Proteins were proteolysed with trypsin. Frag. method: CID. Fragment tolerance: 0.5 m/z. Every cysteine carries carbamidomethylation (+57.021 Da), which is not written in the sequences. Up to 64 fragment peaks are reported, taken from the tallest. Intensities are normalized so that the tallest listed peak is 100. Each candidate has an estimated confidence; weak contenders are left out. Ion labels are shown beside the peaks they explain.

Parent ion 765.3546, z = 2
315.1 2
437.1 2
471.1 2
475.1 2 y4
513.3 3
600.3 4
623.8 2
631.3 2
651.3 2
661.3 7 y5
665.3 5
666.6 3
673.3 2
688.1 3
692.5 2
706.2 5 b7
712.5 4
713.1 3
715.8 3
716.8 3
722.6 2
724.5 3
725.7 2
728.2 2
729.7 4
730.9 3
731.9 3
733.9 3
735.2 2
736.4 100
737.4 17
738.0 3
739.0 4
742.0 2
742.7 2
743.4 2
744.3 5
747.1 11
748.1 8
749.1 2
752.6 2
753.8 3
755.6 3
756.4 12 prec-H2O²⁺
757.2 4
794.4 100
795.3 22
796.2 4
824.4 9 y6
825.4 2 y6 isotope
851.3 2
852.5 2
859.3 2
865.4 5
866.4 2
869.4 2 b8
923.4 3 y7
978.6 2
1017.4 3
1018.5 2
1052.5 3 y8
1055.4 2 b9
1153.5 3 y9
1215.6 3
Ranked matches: {"AGTFTEVYWNDAR": "90%"}
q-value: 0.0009